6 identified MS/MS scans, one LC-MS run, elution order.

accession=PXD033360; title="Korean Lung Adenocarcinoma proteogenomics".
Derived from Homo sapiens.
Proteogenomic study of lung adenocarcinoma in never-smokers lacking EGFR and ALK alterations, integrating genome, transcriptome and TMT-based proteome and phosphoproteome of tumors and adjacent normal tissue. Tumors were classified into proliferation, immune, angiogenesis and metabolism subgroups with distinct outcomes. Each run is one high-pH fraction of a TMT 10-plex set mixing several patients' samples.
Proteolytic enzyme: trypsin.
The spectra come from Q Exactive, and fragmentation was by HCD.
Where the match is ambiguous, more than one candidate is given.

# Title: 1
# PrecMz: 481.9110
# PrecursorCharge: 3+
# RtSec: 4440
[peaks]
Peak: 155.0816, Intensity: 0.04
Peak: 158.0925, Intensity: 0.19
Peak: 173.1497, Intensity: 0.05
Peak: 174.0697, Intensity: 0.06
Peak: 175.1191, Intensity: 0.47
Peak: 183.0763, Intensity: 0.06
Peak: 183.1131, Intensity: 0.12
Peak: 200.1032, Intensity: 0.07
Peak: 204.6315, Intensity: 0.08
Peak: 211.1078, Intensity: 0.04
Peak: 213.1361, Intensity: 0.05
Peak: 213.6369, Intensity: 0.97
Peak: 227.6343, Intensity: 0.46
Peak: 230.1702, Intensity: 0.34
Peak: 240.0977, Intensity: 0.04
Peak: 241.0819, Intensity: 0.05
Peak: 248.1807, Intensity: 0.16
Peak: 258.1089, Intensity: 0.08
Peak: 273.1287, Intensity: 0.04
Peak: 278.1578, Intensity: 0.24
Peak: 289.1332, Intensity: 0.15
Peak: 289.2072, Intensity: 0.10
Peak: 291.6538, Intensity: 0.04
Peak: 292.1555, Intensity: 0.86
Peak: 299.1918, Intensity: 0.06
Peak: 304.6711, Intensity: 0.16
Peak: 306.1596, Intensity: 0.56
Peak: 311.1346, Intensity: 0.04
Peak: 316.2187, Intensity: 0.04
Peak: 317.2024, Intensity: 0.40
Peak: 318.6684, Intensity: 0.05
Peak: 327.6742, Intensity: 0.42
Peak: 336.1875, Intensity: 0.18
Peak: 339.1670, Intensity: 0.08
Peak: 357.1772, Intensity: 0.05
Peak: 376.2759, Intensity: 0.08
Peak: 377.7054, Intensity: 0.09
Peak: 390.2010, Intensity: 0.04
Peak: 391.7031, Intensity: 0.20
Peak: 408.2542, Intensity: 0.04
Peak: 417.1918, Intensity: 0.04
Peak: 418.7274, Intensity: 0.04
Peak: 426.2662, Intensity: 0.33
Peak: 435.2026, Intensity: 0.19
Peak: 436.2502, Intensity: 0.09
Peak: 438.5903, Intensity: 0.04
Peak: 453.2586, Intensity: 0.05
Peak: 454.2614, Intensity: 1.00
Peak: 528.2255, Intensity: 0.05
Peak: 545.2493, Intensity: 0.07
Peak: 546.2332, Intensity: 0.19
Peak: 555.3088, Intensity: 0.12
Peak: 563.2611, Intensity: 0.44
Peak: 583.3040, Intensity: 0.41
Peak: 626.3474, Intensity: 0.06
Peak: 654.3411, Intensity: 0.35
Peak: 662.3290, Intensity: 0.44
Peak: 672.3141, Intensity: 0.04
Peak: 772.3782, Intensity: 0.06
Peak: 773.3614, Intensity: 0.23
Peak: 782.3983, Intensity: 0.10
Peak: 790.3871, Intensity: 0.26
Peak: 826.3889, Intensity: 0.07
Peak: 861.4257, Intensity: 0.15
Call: [+229.1629]-SHEAQVQEMR
Est. probability: 99%
Error: -1.9 ppm
Intensity explained: 75%
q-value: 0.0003
Taxon: Homo sapiens
Neutral mass: 1442.711 Da
Order not shown by the fragments: none
Peak identities:
y1	175.1191
y2	306.1596
y3	435.2026
y4	563.2611
y5	662.3290
y6	790.3871
y7	861.4257
b1	317.2024
b2	454.2614
b2++	227.6343
b3	583.3040
b3++	292.1555
b4	654.3411
b4++	327.6742
b5	782.3983
b5++	391.7031
y1-NH3	158.0925
y2-NH3	289.1332
y3-H2O	417.1918
y4-H2O	545.2493
y4-NH3	546.2332
y4-H2O++	273.1287
y6-H2O	772.3782
y6-NH3	773.3614
b2-H2O	436.2502
b4-H2O++	318.6684
a1	289.2072
a2	426.2662
a3	555.3088
a4	626.3474
AQ internal	200.1032
QE-H2O internal	240.0977
QE internal	258.1089
VQE-H2O internal	339.1670
VQE internal	357.1772
tag ion	230.1702

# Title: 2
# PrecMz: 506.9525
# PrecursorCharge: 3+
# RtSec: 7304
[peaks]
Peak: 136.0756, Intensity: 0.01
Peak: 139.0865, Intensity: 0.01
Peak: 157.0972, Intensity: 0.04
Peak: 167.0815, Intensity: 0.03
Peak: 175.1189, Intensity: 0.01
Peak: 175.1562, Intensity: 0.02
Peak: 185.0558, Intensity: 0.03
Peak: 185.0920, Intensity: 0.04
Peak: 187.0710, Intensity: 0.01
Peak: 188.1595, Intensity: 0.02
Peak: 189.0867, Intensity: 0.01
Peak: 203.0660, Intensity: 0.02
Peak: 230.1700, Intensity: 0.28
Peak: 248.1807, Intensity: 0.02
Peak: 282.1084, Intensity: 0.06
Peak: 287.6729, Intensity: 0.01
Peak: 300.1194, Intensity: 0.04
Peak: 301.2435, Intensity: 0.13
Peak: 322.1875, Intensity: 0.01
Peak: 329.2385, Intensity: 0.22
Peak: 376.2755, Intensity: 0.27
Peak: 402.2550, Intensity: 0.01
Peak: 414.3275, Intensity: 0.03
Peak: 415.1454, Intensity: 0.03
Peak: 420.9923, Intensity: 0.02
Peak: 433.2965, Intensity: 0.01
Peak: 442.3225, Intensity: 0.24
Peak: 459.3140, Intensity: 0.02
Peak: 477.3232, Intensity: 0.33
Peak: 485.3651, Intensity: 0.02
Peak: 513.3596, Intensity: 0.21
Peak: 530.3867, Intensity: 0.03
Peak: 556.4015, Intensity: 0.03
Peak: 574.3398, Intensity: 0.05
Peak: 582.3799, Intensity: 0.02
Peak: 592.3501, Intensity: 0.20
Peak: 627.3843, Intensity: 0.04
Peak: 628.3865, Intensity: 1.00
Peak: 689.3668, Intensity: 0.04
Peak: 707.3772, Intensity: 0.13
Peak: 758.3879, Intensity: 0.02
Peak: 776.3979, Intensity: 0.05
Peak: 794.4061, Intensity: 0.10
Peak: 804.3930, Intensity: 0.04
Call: [+229.1629]-VLADPSDDTK[+229.1629]
Est. probability: 99%
Error: +0.9 ppm
Intensity explained: 91%
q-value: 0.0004
Neutral mass: 1517.836 Da
Order not shown by the fragments: none
Peak identities:
y1	376.2755
y2	477.3232
y3	592.3501
y4	707.3772
y5	794.4061
b1	329.2385
b2	442.3225
b3	513.3596
b4	628.3865
y2-H2O	459.3140
y3-H2O	574.3398
y3-H2O++	287.6729
y4-H2O	689.3668
y5-H2O	776.3979
a1	301.2435
a2	414.3275
a3	485.3651
PS-CO internal	157.0972
PS-H2O internal	167.0815
SD-H2O internal	185.0558
PS internal	185.0920
AD internal	187.0710
SD internal	203.0660
DPS-H2O internal	282.1084
DPS internal	300.1194
DPSD internal	415.1454
tag ion	230.1700

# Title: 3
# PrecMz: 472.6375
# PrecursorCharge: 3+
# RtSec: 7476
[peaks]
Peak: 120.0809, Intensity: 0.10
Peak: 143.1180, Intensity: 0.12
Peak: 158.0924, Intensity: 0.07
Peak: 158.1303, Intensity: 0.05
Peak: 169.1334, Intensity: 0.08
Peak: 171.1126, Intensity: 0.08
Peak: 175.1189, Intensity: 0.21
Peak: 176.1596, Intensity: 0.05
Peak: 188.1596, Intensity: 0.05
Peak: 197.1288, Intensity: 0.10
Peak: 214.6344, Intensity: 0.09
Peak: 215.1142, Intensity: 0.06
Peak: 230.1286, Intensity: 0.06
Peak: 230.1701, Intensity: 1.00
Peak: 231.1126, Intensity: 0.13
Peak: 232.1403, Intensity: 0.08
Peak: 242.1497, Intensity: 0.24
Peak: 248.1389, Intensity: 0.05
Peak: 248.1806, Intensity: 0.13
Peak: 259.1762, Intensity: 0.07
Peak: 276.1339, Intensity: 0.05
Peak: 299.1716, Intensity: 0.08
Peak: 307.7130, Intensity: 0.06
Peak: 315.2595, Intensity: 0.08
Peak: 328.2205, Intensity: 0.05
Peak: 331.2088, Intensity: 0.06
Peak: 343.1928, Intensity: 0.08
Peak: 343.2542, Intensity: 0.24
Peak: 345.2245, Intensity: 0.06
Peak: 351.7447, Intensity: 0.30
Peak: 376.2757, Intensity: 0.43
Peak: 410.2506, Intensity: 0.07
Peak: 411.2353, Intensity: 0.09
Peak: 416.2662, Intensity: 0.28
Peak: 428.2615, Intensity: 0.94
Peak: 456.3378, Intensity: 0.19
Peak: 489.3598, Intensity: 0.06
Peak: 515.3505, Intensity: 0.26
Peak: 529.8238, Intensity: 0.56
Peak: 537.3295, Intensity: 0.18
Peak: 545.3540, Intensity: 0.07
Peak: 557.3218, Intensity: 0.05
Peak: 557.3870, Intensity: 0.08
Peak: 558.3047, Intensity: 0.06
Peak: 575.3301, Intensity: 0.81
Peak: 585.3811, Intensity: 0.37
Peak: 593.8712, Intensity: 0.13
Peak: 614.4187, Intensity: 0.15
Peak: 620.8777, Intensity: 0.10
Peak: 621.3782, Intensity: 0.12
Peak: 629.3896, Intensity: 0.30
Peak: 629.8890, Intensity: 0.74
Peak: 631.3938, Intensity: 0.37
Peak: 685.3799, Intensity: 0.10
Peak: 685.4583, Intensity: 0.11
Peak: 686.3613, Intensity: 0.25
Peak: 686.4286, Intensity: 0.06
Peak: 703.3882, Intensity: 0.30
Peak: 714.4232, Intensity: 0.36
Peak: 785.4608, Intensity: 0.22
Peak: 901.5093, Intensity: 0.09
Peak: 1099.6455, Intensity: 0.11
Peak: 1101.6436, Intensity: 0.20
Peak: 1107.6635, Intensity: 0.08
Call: [+229.1629]-LLEEAVRK[+229.1629]
Est. probability: 99%
Error: -0.5 ppm
Intensity explained: 36%
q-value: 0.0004
Taxon: Homo sapiens
Neutral mass: 1414.891 Da
Order not shown by the fragments: V6-R7
Peak identities:
y1	376.2757
y4++	351.7447
y5++	416.2662
y7++	537.3295
b1	343.2542
b2	456.3378
b3	585.3811
b4	714.4232
b5	785.4608
y2-NH3	515.3505
y3-NH3	614.4187
y3-NH3++	307.7130
y4-NH3	685.4583
a1	315.2595
a3	557.3870
a4	686.4286
tag ion	230.1701

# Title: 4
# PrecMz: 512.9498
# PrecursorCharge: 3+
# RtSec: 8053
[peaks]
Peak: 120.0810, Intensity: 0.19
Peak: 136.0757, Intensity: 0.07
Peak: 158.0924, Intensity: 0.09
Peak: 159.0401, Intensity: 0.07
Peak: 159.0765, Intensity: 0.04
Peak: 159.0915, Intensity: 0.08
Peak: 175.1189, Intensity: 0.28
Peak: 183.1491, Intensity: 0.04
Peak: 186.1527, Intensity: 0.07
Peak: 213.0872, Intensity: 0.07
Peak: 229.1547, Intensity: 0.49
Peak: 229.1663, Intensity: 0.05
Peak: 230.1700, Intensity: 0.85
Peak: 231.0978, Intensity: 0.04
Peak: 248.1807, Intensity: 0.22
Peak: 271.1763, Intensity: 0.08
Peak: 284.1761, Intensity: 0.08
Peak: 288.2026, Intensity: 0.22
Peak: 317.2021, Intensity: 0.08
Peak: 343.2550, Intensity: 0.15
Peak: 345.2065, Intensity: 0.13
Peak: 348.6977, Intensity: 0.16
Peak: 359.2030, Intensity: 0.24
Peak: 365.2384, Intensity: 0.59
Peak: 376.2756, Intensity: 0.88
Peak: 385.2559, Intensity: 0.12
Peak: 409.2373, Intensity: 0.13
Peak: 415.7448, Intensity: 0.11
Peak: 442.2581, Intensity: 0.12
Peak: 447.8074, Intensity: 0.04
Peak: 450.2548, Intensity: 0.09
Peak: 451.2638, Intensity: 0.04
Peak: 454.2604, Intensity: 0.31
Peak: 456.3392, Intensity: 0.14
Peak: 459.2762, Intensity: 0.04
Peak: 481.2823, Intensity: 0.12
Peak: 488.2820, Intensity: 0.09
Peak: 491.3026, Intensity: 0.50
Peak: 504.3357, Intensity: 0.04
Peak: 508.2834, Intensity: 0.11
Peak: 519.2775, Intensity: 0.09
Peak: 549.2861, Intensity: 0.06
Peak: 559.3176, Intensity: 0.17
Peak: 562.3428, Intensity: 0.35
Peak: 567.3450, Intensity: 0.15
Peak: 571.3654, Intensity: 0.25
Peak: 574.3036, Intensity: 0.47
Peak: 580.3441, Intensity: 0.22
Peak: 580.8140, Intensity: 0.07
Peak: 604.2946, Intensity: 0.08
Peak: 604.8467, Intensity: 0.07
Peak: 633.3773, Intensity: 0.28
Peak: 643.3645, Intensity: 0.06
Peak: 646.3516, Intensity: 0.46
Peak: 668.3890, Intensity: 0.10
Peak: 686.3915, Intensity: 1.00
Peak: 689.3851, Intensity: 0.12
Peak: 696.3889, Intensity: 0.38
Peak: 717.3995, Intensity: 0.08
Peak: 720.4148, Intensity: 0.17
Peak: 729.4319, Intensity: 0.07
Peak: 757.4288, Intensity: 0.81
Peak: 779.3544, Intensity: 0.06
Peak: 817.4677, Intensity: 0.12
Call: [+229.1629]-LLDDAM[+15.9949]AADK[+229.1629]
Est. probability: 99%
Error: +0.3 ppm
Intensity explained: 41%
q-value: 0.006
Taxon: Homo sapiens
Neutral mass: 1535.828 Da
Order not shown by the fragments: none
Peak identities:
y1	376.2756
y2	491.3026
y3	562.3428
y4	633.3773
b1	343.2550
b2	456.3392
b3	571.3654
b4	686.3915
b5	757.4288
a5	729.4319
tag ion	230.1700

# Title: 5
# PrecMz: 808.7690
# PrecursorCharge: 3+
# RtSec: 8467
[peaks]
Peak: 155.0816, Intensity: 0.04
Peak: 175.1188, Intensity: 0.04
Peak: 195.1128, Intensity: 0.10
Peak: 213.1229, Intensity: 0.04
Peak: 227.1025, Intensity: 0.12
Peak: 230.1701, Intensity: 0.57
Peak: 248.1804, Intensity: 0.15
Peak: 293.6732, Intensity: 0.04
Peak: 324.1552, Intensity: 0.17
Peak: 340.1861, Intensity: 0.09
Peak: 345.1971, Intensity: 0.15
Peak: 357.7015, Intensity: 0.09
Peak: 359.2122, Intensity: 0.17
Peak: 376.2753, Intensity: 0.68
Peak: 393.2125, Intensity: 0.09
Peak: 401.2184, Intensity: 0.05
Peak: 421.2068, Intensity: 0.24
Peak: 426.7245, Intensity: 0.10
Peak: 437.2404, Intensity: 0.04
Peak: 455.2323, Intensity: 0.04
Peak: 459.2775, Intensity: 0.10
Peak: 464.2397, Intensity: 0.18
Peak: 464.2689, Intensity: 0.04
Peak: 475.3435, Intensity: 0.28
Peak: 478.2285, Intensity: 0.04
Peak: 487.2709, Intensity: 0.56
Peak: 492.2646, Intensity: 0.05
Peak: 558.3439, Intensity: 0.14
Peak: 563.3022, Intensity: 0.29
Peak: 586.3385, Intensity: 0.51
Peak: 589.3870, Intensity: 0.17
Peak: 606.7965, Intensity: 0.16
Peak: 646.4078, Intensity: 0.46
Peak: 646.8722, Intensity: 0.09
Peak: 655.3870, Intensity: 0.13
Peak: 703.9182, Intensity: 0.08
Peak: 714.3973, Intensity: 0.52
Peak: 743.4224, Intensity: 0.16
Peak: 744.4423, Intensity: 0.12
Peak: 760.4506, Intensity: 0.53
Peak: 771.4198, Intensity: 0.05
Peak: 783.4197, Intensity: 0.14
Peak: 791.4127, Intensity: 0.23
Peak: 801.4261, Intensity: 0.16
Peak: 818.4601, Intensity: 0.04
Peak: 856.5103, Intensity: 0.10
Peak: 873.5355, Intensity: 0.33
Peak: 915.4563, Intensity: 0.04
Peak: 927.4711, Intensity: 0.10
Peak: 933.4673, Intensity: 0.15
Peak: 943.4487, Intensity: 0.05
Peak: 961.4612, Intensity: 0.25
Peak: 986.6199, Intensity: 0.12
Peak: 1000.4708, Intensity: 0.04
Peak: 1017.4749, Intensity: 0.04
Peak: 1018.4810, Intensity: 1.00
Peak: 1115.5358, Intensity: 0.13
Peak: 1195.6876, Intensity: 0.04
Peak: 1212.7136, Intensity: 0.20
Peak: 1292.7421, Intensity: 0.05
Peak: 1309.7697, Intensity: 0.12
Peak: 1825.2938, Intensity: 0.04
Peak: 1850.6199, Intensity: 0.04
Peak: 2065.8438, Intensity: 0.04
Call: [+229.1629]-EQVQSC[+57.0215]GPPPELLNGNVK[+229.1629]
Est. probability: 99%
Error: -1.3 ppm
Intensity explained: 78%
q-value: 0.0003
Taxon: Homo sapiens
Neutral mass: 2423.285 Da
Order not shown by the fragments: P10-E11
Peak identities:
y1	376.2753
y2	475.3435
y3	589.3870
y4	646.4078
y5	760.4506
y6	873.5355
y7	986.6199
y9	1212.7136
y10	1309.7697
y10++	655.3870
y11++	703.9182
b1	359.2122
b2	487.2709
b3	586.3385
b4	714.3973
b5	801.4261
b6	961.4612
b7	1018.4810
b8	1115.5358
y5-NH3	743.4224
y6-NH3	856.5103
y9-NH3	1195.6876
y10-NH3	1292.7421
y10-NH3++	646.8722
b5-H2O	783.4197
b6-H2O	943.4487
b7-H2O	1000.4708
a2	459.2775
a6	933.4673
GP internal	155.0816
PP internal	195.1128
PE internal	227.1025
PPE internal	324.1552
PEL internal	340.1861
PPPE internal	421.2068
PPEL internal	437.2404
tag ion	230.1701

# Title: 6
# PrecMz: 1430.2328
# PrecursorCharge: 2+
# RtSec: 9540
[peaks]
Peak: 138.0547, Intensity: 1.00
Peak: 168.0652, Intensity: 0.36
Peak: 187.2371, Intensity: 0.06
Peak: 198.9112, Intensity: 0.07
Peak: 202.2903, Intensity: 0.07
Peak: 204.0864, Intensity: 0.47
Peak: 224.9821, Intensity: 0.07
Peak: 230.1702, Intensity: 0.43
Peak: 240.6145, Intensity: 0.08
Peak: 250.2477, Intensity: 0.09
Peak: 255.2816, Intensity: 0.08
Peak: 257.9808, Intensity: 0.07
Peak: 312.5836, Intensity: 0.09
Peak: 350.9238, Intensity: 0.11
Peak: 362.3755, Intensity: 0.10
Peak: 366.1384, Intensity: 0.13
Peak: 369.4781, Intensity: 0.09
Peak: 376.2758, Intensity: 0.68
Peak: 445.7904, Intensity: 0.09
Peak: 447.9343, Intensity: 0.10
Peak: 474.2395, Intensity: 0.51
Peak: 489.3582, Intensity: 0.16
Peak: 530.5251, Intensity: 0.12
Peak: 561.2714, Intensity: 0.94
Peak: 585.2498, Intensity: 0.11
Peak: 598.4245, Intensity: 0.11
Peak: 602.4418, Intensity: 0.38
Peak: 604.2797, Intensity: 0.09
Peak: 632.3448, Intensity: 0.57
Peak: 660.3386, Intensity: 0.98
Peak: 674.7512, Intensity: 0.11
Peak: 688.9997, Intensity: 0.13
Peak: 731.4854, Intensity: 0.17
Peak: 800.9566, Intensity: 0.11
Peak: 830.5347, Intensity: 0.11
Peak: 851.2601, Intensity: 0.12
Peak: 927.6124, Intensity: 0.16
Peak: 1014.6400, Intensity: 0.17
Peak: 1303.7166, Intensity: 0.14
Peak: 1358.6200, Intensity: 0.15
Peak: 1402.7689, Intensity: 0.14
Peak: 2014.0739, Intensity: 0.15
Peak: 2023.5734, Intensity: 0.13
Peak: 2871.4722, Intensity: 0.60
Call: [+229.1629]-EDSVPTGAEENVVC[+57.0215]ESPVEIIK[+229.1629]
Est. probability: 99%
Error: -4.0 ppm
Intensity explained: 54%
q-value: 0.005
Taxon: Homo sapiens
Neutral mass: 2858.451 Da
Order not shown by the fragments: E1-D2, P5-N11, C14-E15, P17-V18
Peak identities:
y1	376.2758
y2	489.3582
y3	602.4418
y4	731.4854
y6	927.6124
y7	1014.6400
y9	1303.7166
y10	1402.7689
b2	474.2395
b3	561.2714
b4	660.3386
b11	1358.6200
a4	632.3448
PTGAEE internal	585.2498
tag ion	230.1702